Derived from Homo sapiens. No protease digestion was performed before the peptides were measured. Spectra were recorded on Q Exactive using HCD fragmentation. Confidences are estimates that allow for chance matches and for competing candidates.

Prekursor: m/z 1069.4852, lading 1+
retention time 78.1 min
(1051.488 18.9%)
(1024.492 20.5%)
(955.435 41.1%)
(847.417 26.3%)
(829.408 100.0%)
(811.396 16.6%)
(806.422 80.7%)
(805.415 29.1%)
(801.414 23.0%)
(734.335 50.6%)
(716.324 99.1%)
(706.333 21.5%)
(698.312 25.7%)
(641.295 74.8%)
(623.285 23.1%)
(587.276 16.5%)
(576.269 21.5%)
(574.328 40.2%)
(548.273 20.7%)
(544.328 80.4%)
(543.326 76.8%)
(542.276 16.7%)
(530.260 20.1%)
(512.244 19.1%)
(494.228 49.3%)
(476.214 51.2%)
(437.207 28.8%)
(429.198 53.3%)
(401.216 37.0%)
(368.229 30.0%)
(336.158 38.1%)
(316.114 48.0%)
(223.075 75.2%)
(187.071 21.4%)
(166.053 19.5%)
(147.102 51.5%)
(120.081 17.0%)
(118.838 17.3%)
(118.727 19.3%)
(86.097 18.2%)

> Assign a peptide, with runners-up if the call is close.
GEEIFGTIGM(+15.99) - 99%

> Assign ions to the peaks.
  86.097 L/I immonium
  120.081 F immonium
  166.053 y1
  187.071 b2
  223.075 y2
  316.114 b3
  336.158 y3
  429.198 b4
  437.207 y4
  476.214 y5-H2O
  494.228 y5
  548.273 a5
  576.269 b5
  623.285 y6-H2O
  641.295 y6
  716.324 b7-H2O
  734.335 b7
  829.408 b8-H2O
  847.417 b8